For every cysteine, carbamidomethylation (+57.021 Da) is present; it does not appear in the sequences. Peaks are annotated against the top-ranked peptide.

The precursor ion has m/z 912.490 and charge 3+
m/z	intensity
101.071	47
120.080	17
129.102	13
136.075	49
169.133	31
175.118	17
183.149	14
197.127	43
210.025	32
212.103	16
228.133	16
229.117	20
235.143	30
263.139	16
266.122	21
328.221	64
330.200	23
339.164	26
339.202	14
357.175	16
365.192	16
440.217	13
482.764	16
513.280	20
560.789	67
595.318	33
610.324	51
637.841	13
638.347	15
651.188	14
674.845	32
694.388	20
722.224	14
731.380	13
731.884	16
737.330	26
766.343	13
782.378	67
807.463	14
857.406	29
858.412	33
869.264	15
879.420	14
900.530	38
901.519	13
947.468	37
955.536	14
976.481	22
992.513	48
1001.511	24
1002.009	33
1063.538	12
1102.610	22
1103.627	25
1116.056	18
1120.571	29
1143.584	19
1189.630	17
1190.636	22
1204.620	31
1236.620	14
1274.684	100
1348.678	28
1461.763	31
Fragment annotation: 328.221 -> y3 +PVL | 900.530 -> y8 | 1274.684 -> y11 +PNY | 637.841 -> y11++ | 694.388 -> y12++ +L | 357.175 -> b4 | 513.280 -> b5 +R | 610.324 -> b6 +P | 782.378 -> b8 +GD | 879.420 -> b9 +P | 440.217 -> b9++ | 992.513 -> b10 +I | 1120.571 -> b11 +Q | 560.789 -> b11++ | 1348.678 -> b13 +VE | 674.845 -> b13++ | 1461.763 -> b14 +L | 731.380 -> b14++ | 1204.620 -> b22++ | 339.164 -> b4-H2O | 101.071 -> a2 | 169.133 -> int. PV-CO | 197.127 -> int. PV | 212.103 -> int. PN | 228.133 -> int. QV | 229.117 -> int. EV | 266.122 -> int. HQ | 339.202 -> int. PIQ | 737.330 -> int. PNYPHQ | 136.075 -> imm(Y) | 638.347 -> y11++ iso1 | 731.884 -> b14++ iso1
Candidate peptides:
#1 GAEVRPGDPIQVELPNYPHQPLPVL (good, 90%)
Modifications: none
Formula: C125H195N33O36
Calculated monoisotopic mass: 2734.4442 Da
Share of listed intensity explained: 61%
Bond coverage: 11 of 24
Protein: MOSC domain-containing protein (Mp_4g08920, A0AAF6B7X2)
Protein positions: 156-180
Taxon: Marchantia polymorpha

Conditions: Derived from Marchantia polymorpha. Sample details: run type: fraction series; material: thallus with rhizoids; pooled conditions: Tak-1, Tak-2, Mpfer-1, Mpmri-1; extract: strong cation exchange fractionation; fraction: SCX fraction 6. Enzymatic digestion was performed using trypsin. Instrument: Q Exactive Plus; fragmentation: HCD.